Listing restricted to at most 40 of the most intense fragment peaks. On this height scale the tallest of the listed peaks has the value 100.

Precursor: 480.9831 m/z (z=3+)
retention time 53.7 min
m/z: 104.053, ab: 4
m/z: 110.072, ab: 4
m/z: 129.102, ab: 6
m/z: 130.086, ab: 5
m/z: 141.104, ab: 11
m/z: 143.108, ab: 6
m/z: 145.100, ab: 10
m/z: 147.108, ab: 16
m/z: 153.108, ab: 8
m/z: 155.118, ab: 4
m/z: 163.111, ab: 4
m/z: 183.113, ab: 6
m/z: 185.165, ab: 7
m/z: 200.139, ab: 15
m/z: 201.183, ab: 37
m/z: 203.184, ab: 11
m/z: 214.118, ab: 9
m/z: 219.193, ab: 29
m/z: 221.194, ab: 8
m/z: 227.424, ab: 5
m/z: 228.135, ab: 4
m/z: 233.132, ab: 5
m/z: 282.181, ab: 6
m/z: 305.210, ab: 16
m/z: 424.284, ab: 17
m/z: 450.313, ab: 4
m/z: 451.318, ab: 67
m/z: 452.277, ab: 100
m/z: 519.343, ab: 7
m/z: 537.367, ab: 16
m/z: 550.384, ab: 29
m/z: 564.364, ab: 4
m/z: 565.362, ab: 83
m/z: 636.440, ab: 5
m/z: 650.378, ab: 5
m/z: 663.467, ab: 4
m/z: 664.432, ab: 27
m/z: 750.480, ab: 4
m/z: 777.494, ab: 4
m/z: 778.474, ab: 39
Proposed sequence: [iTRAQ8plex]-FLVNLVK[iTRAQ8plex] (confidence 99%)
Modifications: an iTRAQ 8-plex tag on the N-terminus and an iTRAQ 8-plex tag on K7 | Bonds covered: 6 of 6
Labelled peaks:
- 200.139: internal NL-CO
- 214.118: internal VN
- 228.135: internal NL
- 305.210: whole tag
- 424.284: a1
- 451.318: y1
- 452.277: b1
- 537.367: a2
- 550.384: y2
- 565.362: b2
- 636.440: a3
- 663.467: y3
- 664.432: b3
- 750.480: a4
- 778.474: b4

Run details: Sample species: Capra hircus. Sample conditions: strain: Anhui white goat; material: ovary; itraq mix: prepubertal and pubertal ovaries. Digest: trypsin. Instrument for these spectra: Q Exactive HF.